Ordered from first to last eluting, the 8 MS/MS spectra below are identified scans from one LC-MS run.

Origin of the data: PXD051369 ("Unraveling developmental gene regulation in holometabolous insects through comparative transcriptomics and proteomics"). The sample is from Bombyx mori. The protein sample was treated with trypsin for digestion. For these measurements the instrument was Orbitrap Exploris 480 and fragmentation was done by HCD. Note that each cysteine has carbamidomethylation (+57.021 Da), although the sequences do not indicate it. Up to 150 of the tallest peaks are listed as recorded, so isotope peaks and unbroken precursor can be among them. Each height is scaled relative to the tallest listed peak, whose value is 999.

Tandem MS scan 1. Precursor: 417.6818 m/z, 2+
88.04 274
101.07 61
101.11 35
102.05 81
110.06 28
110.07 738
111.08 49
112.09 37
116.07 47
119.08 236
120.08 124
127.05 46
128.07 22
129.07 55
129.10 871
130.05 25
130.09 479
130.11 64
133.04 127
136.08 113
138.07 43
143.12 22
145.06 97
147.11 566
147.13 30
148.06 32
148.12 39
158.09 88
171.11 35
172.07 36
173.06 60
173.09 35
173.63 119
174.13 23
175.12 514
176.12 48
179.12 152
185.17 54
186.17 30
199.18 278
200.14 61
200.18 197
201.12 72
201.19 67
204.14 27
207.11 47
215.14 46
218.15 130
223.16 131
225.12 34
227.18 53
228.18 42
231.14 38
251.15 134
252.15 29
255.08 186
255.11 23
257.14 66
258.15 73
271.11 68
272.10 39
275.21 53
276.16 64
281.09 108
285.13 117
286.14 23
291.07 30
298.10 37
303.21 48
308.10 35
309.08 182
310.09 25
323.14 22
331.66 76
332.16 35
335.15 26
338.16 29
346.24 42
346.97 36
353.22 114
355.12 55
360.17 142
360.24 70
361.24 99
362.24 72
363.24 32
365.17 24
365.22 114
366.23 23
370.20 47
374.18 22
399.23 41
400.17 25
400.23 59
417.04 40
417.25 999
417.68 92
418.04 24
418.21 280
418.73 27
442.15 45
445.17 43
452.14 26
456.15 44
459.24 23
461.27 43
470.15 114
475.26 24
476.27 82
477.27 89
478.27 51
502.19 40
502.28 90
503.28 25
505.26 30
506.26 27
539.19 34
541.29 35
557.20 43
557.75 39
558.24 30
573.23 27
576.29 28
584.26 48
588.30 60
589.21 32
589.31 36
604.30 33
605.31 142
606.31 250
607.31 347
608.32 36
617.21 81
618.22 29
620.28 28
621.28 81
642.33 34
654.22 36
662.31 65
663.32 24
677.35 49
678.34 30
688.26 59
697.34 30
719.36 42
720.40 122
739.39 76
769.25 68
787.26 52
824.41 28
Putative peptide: DGCHFAK, 0.99
Modifications: only the fixed ones
Elemental formula: C35H51N11O11S
Explained intensity: 35%
Bonds covered: 6 of 6
Residues the ladder does not order: none
Annotated peaks:
88.04: a1
101.11: Imm-K
110.07: Imm-H
111.08: Imm-H 13C
120.08: Imm-F
129.10: y1-H2O
130.09: y1-NH3
130.11: y1-H2O 13C
133.04: Imm-C(cam)
145.06: a2
147.11: y1
148.12: y1 13C
173.06: b2
200.14: y2-H2O
201.12: y2-NH3
218.15: y2
323.14: y5-NH3++
331.66: y5++
355.12: int GCH
360.17: y6++
365.22: y3
417.68: prec++
442.15: a4
445.17: int CHF
452.14: b4-H2O
470.15: b4
502.28: y4
503.28: y4 13C
617.21: b5
618.22: b5 13C
662.31: y5
688.26: b6

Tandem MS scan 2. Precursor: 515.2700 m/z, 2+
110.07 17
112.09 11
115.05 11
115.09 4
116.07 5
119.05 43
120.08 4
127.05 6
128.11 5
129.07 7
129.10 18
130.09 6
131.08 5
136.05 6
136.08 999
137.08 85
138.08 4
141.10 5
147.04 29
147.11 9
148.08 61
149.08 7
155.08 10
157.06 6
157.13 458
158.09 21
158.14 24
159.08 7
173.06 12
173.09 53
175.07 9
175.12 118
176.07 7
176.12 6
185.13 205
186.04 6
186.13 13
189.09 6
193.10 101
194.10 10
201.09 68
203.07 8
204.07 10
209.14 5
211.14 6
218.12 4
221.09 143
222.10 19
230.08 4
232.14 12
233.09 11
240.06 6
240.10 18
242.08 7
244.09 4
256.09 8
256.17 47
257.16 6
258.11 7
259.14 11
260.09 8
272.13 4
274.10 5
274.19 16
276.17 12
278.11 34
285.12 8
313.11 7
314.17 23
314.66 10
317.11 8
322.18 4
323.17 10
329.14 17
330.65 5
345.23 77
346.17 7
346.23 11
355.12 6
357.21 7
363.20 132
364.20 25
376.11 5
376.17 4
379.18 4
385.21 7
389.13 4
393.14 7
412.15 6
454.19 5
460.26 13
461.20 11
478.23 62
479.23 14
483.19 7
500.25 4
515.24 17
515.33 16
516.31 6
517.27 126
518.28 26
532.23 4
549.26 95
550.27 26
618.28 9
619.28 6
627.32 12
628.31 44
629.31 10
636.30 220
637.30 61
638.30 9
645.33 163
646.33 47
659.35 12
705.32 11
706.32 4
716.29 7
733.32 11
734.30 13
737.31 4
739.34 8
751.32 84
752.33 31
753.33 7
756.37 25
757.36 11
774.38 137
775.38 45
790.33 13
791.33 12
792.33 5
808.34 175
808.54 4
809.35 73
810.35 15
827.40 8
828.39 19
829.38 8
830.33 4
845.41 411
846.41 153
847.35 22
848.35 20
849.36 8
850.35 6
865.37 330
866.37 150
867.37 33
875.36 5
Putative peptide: AIAEQGDAVR, 0.99
Modifications: none
Elemental formula: C42H72N14O16
Explained intensity: 40%
Bonds covered: 8 of 9
Residues the ladder does not order: A1-I2
Annotated peaks:
112.09: Imm-R-NH3
157.13: a2
158.09: y1-NH3
158.14: a2 13C
173.06: int GD
173.09: int AE-CO
175.12: y1
176.12: y1 13C
185.13: b2
186.13: b2 13C
201.09: int AE
240.10: int EQ-H2O
244.09: int GDA
256.17: b3
257.16: y2-NH3
258.11: int EQ
259.14: y5++
274.19: y2
314.17: y6-H2O++
314.66: y6-NH3++
323.17: y6++
329.14: int AEQ
345.23: y3
346.23: y3 13C
357.21: a4
379.18: y7-NH3++
385.21: b4
460.26: y4
500.25: y5-NH3
517.27: y5
518.28: y5 13C
627.32: y6-H2O
628.31: y6-NH3
629.31: y6-NH3 13C
645.33: y6
646.33: y6 13C
774.38: y7
775.38: y7 13C
827.40: y8-H2O
828.39: y8-NH3
845.41: y8
846.41: y8 13C

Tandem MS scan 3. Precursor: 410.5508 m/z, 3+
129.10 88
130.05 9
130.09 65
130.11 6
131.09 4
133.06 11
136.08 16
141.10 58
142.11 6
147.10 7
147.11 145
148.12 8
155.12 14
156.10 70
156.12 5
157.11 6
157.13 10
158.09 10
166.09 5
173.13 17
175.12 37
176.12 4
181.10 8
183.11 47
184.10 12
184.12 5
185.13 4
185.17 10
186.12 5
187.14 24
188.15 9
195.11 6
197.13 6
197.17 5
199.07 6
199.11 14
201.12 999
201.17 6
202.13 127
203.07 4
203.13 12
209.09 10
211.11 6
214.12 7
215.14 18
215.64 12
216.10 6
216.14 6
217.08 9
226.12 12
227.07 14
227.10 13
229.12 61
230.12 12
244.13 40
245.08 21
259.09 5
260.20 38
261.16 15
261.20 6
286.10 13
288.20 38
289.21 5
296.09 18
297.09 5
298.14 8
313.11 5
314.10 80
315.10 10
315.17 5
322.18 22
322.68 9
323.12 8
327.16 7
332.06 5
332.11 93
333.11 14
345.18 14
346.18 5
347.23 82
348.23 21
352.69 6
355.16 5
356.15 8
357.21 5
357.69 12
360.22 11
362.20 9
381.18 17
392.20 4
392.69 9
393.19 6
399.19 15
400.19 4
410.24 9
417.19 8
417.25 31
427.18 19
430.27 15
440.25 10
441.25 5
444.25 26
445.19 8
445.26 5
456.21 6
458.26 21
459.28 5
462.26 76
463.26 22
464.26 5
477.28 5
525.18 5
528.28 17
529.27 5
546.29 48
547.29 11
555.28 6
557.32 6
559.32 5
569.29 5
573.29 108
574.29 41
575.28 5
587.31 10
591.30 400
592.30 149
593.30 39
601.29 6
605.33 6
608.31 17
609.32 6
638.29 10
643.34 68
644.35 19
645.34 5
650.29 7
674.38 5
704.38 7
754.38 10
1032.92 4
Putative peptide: KDTIEPEELR, 0.90
Modifications: none
Elemental formula: C52H88N14O20
Explained intensity: 11%
Bonds covered: 7 of 9
Residues the ladder does not order: K1-D2
Annotated peaks:
157.11: y1-H2O
158.09: y1-NH3
175.12: y1
176.12: y1 13C
226.12: b2-H2O
227.10: b2-NH3
244.13: b2
288.20: y2
289.21: y2 13C
322.18: y5++
322.68: y5++ 13C
327.16: b3-H2O
345.18: b3
346.18: b3 13C
430.27: a4
440.25: b4-H2O
458.26: b4
528.28: y4-H2O
546.29: y4
547.29: y4 13C
569.29: b5-H2O
587.31: b5
643.34: y5
644.35: y5 13C
754.38: y6-H2O

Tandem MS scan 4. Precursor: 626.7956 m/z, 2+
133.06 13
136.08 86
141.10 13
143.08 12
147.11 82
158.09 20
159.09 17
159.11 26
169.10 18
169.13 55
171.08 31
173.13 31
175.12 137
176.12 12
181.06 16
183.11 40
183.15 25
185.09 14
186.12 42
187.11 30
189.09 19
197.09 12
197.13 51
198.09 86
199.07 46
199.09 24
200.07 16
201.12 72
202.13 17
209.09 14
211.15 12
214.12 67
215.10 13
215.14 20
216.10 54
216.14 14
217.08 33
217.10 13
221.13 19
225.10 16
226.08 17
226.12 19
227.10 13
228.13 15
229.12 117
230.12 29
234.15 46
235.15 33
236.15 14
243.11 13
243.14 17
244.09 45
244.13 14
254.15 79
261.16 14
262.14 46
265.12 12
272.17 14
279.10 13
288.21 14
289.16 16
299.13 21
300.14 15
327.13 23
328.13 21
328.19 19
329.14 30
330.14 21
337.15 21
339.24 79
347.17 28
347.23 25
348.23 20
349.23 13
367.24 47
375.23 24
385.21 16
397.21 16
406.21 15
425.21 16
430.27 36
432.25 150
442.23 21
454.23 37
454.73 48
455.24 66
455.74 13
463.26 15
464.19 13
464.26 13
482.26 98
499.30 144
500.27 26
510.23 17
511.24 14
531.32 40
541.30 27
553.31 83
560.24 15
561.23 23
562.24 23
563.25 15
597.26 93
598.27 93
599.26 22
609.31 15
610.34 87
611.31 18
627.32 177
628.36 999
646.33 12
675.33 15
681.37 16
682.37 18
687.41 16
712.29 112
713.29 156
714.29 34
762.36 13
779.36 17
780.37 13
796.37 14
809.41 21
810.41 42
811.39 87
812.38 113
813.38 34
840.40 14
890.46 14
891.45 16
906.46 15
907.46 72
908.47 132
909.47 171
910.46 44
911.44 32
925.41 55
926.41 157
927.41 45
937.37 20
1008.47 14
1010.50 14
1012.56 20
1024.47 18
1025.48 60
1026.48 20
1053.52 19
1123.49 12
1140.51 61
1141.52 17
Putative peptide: LDVNVDSYGDR, 0.99
Modifications: none
Elemental formula: C52H81N15O21
Explained intensity: 14%
Bonds covered: 8 of 10
Residues the ladder does not order: L1-D2, G9-D10
Annotated peaks:
136.08: Imm-Y
158.09: y1-NH3
175.12: y1
176.12: y1 13C
201.12: a2
202.13: a2 13C
229.12: b2
230.12: b2 13C
299.13: y5++
328.19: b3
330.14: y3-NH3
347.17: y3
425.21: b4-NH3
442.23: b4
510.23: y4
541.30: b5
597.26: y5
712.29: y6
925.41: y8
1024.47: y9

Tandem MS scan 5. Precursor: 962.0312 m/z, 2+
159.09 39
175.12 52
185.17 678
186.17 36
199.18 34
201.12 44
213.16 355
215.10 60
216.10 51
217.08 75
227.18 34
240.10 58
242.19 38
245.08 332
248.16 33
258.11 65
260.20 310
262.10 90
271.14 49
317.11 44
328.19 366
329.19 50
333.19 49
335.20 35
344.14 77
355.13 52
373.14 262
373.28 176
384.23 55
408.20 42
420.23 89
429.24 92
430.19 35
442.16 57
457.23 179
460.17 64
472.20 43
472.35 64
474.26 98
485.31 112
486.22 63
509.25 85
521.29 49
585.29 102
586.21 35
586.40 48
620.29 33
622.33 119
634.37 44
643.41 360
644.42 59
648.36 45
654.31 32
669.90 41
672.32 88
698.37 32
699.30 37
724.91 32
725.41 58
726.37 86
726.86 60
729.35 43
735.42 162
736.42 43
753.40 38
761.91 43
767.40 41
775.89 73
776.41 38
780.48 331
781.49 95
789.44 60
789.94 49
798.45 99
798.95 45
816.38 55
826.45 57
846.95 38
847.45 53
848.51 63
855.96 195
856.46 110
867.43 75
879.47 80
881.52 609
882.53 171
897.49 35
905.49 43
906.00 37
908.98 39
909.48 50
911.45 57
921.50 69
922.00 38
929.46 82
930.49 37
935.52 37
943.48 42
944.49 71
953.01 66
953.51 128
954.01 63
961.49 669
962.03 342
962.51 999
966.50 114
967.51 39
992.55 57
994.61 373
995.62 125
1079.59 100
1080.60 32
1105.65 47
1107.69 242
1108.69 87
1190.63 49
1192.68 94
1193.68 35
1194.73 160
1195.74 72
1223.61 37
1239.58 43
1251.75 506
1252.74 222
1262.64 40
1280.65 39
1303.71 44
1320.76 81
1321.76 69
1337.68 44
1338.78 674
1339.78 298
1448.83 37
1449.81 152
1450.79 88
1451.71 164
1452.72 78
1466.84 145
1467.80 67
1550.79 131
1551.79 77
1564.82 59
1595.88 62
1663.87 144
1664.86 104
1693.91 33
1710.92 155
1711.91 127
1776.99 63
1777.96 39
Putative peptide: LVDEQSGSLITHGNVLIK, 0.99
Modifications: none
Elemental formula: C84H143N23O28
Explained intensity: 69%
Bonds covered: 16 of 17
Residues the ladder does not order: I17-K18
Annotated peaks:
185.17: a2
186.17: a2 13C
199.18: int LI-CO
201.12: int SL
213.16: b2
215.10: int VD
216.10: int QS
217.08: int DE-CO
227.18: int LI
240.10: int EQ-H2O
242.19: y2-H2O
245.08: int DE
258.11: int EQ
260.20: y2
271.14: int GNV
328.19: b3
329.19: b3 13C
344.14: int VDE
355.13: int DEQ-H2O
373.14: int DEQ
373.28: y3
384.23: int GNVL
408.20: int HGNV
429.24: a4
457.23: b4
460.17: int DEQS
472.35: y4
585.29: b5
586.40: y5
643.41: y6
644.42: y6 13C
654.31: b6-H2O
669.90: y13++
672.32: b6
724.91: y14-H2O++
725.41: y14-NH3++
726.37: b14++
729.35: b7
775.89: b15++
780.48: y7
781.49: y7 13C
789.44: y15-H2O++
789.94: y15-H2O++ 13C
798.45: y15++
798.95: y15++ 13C
816.38: b8
846.95: y16-H2O++
847.45: y16-NH3++
855.96: y16++
856.46: y16++ 13C
881.52: y8
882.53: y8 13C
905.49: y17++
906.00: y17++ 13C
911.45: b9-H2O
929.46: b9
953.51: prec-NH3++
954.01: prec-NH3++ 13C
962.03: prec++
994.61: y9
995.62: y9 13C
1107.69: y10
1108.69: y10 13C
1194.73: y11
1195.74: y11 13C
1251.75: y12
1252.74: y12 13C
1262.64: b12-H2O
1280.65: b12
1320.76: y13-H2O
1321.76: y13-H2O 13C
1337.68: b13
1338.78: y13
1339.78: y13 13C
1448.83: y14-H2O
1449.81: y14-NH3
1451.71: b14
1452.72: b14 13C
1466.84: y14
1550.79: b15
1551.79: b15 13C
1595.88: y15
1663.87: b16
1664.86: b16 13C
1710.92: y16
1711.91: y16 13C

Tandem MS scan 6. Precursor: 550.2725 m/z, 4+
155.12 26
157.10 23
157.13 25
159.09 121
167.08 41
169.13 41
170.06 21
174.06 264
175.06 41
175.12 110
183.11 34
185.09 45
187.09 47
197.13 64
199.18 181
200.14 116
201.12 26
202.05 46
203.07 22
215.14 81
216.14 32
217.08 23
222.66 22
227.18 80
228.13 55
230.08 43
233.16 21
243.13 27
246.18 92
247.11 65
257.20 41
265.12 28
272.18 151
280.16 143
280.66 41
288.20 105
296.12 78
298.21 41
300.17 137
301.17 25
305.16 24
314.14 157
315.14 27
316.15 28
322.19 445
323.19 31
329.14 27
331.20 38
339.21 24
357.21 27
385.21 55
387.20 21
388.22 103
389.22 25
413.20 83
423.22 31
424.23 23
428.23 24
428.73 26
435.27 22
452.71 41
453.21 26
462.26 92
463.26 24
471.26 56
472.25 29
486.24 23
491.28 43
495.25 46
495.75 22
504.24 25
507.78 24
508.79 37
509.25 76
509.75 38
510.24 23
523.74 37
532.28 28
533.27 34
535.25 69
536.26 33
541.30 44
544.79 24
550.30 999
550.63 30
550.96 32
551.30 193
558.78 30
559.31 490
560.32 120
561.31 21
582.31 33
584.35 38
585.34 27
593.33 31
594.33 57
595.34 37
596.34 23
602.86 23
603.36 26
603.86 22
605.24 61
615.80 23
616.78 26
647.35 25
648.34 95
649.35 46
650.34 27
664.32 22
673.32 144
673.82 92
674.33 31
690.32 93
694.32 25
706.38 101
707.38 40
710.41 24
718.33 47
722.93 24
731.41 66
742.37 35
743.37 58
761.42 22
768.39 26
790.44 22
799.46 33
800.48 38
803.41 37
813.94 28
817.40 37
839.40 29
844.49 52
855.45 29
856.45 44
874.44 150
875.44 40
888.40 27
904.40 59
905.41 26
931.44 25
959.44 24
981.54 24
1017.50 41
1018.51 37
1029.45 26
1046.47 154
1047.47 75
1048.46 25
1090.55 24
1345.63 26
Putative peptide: LWSAGHHDIVNDFFPSEVK, 0.99
Modifications: none
Elemental formula: C102H144N26O29
Explained intensity: 26%
Bonds covered: 11 of 18
Residues the ladder does not order: L1-W2, A4-D8, S16-E17, V18-K19
Annotated peaks:
159.09: Imm-W
246.18: y2
272.18: a2
296.12: int PSE-H2O
300.17: b2
301.17: b2 13C
314.14: int PSE
315.14: int PSE 13C
329.14: int VND
357.21: y3-H2O
387.20: b3
413.20: int PSEV
452.71: b8++
453.21: b8++ 13C
462.26: y4
509.25: b9++
509.75: b9++ 13C
541.30: y5-H2O
558.78: b10++
559.31: y5
560.32: y5 13C
615.80: b11++
673.32: b12++
673.82: b12++ 13C
674.33: b12++ 13C2
706.38: y6
707.38: y6 13C
904.40: b8
905.41: b8 13C
1345.63: b12

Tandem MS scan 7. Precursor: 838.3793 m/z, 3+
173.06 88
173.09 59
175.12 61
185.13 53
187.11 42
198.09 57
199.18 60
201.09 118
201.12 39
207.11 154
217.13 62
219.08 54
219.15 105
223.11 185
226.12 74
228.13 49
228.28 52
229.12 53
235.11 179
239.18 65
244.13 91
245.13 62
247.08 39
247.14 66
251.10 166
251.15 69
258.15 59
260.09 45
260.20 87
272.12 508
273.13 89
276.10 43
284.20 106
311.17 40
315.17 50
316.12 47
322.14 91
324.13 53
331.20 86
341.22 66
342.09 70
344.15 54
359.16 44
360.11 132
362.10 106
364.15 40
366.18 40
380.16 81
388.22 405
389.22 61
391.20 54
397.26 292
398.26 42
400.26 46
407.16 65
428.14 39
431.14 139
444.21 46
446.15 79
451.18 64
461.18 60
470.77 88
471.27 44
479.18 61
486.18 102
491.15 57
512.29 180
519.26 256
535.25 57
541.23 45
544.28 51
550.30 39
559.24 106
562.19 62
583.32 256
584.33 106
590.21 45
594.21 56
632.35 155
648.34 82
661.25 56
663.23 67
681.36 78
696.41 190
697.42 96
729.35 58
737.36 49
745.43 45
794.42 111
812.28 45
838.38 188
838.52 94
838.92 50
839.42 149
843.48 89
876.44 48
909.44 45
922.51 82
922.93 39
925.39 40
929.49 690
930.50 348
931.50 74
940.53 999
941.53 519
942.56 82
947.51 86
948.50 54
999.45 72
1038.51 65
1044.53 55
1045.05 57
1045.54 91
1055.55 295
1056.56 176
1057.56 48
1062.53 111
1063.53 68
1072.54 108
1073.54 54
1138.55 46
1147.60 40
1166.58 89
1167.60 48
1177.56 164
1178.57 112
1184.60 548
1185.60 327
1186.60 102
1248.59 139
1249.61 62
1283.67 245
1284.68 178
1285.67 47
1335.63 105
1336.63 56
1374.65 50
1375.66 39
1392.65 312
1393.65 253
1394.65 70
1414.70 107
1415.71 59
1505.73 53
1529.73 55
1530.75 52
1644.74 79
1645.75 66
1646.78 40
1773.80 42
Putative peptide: GDVFSYAEDDMVEDPFLADHLK, 0.99
Modifications: none
Elemental formula: C112H161N25O39S
Explained intensity: 44%
Bonds covered: 17 of 21
Residues the ladder does not order: G1-D2, F4-Y6, L21-K22
Annotated peaks:
173.06: b2
244.13: a3
260.20: y2
272.12: b3
273.13: b3 13C
316.12: int AED
322.14: int SYA
324.13: int ADH
342.09: int EDD-H2O
344.15: int VED
360.11: int EDD
364.15: int YAE
366.18: int DHL
397.26: y3
398.26: y3 13C
451.18: int SYAE
470.77: y8++
471.27: y8++ 13C
479.18: int YAED
491.15: int EDDM
512.29: y4
544.28: int PFLAD
583.32: y5
584.33: y5 13C
696.41: y6
838.38: prec+++
843.48: y7
922.51: y8-H2O
922.93: y16++
940.53: y8
941.53: y8 13C
1055.55: y9
1056.56: y9 13C
1057.56: y9 13C2
1166.58: y10-H2O
1184.60: y10
1185.60: y10 13C
1186.60: y10 13C2
1283.67: y11
1284.68: y11 13C
1285.67: y11 13C2
1414.70: y12
1415.71: y12 13C
1529.73: y13
1644.74: y14
1645.75: y14 13C
1773.80: y15

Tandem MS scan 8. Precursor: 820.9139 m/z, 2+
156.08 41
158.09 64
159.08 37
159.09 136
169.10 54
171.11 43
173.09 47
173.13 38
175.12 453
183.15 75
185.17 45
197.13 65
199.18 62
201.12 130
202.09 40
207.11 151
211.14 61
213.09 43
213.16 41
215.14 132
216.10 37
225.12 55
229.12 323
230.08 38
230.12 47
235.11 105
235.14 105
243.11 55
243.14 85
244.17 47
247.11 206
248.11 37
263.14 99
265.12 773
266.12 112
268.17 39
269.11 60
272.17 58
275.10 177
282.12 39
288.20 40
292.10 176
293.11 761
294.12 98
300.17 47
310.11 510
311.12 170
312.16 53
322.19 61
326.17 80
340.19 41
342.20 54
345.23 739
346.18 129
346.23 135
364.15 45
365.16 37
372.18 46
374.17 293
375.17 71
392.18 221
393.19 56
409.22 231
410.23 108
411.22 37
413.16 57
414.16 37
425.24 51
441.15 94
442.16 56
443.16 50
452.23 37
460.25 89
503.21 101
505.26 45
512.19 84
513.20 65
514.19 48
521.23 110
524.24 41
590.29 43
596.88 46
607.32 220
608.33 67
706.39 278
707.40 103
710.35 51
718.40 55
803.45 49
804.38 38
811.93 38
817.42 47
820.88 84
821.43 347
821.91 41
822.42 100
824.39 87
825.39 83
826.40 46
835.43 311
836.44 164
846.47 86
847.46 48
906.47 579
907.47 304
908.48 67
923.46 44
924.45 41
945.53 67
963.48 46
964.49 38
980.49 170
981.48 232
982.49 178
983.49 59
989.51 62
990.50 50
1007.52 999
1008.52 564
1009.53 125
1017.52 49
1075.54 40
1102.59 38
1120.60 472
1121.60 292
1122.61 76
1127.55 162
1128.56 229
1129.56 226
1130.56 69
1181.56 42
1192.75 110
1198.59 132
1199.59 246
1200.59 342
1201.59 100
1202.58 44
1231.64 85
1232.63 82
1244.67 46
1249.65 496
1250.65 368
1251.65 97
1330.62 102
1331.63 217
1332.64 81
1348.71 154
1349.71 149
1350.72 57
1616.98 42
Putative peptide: EYVELTAEVFDGLR, 0.99
Modifications: none
Elemental formula: C74H113N17O25
Explained intensity: 58%
Bonds covered: 12 of 13
Residues the ladder does not order: E1-Y2
Annotated peaks:
158.09: y1-NH3
171.11: int GL
173.09: int TA
175.12: y1
197.13: int LT-H2O
201.12: int VE-CO
215.14: int LT
225.12: int EL-H2O
229.12: int VE
230.12: int VE 13C
243.14: int EL
263.14: int YV
265.12: a2
266.12: a2 13C
275.10: b2-H2O
288.20: y2
293.11: b2
294.12: b2 13C
342.20: int VEL
345.23: y3
346.23: y3 13C
374.17: b3-H2O
375.17: b3-H2O 13C
392.18: b3
393.19: b3 13C
460.25: y4
503.21: b4-H2O
521.23: b4
590.29: y5-NH3
607.32: y5
608.33: y5 13C
706.39: y6
817.42: y7-H2O
835.43: y7
836.44: y7 13C
906.47: y8
907.47: y8 13C
908.48: y8 13C2
989.51: y9-H2O
990.50: y9-H2O 13C
1007.52: y9
1008.52: y9 13C
1009.53: y9 13C2
1102.59: y10-H2O
1120.60: y10
1121.60: y10 13C
1122.61: y10 13C2
1231.64: y11-H2O
1232.63: y11-H2O 13C
1249.65: y11
1250.65: y11 13C
1251.65: y11 13C2
1348.71: y12
1349.71: y12 13C
1350.72: y12 13C2